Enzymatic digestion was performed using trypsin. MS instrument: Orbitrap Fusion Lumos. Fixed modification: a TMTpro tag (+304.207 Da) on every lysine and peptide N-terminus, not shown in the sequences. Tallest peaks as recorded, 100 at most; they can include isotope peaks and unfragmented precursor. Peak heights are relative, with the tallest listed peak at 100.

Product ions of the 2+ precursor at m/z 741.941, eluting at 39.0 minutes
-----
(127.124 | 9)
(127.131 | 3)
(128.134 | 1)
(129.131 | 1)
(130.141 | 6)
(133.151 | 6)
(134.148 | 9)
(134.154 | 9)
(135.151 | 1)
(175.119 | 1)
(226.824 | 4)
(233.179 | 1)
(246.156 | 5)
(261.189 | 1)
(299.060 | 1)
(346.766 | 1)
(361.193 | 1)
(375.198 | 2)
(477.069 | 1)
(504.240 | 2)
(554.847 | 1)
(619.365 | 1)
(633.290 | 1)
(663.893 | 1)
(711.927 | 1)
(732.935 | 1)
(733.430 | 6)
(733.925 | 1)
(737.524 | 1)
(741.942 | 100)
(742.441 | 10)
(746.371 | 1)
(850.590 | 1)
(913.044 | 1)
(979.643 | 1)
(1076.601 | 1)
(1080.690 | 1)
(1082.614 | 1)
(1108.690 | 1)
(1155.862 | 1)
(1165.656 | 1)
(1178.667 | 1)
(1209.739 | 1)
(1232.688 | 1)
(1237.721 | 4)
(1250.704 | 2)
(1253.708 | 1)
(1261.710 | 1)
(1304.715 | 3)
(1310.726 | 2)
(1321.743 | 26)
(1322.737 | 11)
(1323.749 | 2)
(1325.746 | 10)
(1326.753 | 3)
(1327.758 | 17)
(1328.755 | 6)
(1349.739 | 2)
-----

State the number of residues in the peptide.
The peptide has 7 residues.

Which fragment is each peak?
m/z 175.119: y1
m/z 246.156: y2
m/z 375.198: y3
m/z 504.240: y4
m/z 633.290: y5
m/z 746.371: y6
m/z 737.524: b1
m/z 850.590: b2
m/z 979.643: b3
m/z 1108.690: b4
m/z 554.847: b4 2+
m/z 1237.721: b5
m/z 619.365: b5 2+
m/z 1080.690: a4
m/z 1209.739: a5
m/z 732.935: parent-H2O 2+
m/z 733.430: parent-NH3 2+
m/z 741.942: parent 2+
m/z 127.124: tag reporter
m/z 127.131: tag reporter
m/z 128.134: tag reporter
m/z 129.131: tag reporter
m/z 130.141: tag reporter
m/z 133.151: tag reporter
m/z 134.148: tag reporter
m/z 134.154: tag reporter
m/z 135.151: tag reporter
m/z 733.925: parent-NH3 2+ M+1
m/z 742.441: parent 2+ M+1

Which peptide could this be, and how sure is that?
  KLEEEAR 0.99